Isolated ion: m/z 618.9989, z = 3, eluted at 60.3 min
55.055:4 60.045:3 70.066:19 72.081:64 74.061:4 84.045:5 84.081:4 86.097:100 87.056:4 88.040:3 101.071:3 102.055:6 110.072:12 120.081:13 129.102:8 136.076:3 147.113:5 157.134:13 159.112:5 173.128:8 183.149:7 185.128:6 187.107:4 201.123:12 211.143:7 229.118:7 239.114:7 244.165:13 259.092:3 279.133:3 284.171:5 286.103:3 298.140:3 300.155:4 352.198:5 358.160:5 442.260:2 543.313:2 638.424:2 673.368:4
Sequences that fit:
1. LSDTVEEVVPLFIEHK (strong)
Theoretical neutral mass: 1853.9775 Da; Precursor mass error: -1.4 ppm; Cleavages seen: 5 of 15; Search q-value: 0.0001; Protein: Probable potassium transport system protein Kup (kup, A0A3F3H1F0); Protein positions: 638-653; Measured neutral mass: 1853.975 Da
Peak identities: 60.045 [imm S]; 70.066 [imm P]; 72.081 [imm V]; 74.061 [y1^2+]; 84.045 [imm E-H2O]; 84.081 [imm K-NH3]; 86.097 [imm L/I]; 88.040 [imm D]; 102.055 [imm E]; 110.072 [imm H]; 120.081 [imm F]; 129.102 [y1-H2O]; 147.113 [y1]; 173.128 [a2]; 183.149 [internal-PL-CO]; 201.123 [b2]; 211.143 [internal-PL]; 229.118 [internal-VE]; 259.092 [internal-EE]; 284.171 [y2]; 298.140 [b3-H2O]; 358.160 [internal-VEE]; 442.260 [y7^2+]; 673.368 [y5]

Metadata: The specimen is from Fructobacillus tropaeoli. Sample details: strain: CRL 2034; material: cell-free extract; medium: MRSf; time: 24 h growth; extract: size-exclusion chromatography selenium peak fraction, trypsin digest. Digestion: trypsin. Setup: Q Exactive HF, HCD.